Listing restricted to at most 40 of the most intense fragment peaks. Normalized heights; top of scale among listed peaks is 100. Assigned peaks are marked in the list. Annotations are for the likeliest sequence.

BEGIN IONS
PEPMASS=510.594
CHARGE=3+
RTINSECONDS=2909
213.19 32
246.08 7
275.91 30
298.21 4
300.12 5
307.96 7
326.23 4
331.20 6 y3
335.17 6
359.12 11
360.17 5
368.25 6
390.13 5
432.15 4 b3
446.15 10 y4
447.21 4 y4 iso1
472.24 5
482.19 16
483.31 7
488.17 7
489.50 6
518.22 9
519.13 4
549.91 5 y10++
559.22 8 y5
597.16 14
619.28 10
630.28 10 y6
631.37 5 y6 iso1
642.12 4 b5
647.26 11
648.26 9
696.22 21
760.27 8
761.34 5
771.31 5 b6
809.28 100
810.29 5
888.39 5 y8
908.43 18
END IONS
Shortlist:
* M(ox)FHPIEEALDALK | highly likely
Modified residues: oxidation on M1
Calculated monoisotopic mass: 1528.7596 Da
Matched intensity: 15%
Protein match: Riboflavin biosynthesis protein RibBA (ribBA, P17620)
Protein's organism: Bacillus subtilis
Order not fixed by the main ion series: M1-H3, P4-I5, A11-K13

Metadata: Organism: Bacillus subtilis subsp. subtilis NCIB 3610 = ATCC 6051 = DSM 10. Digest: trypsin. The fragmentation method was HCD. Expect fragment mass errors of up to 0.5 m/z.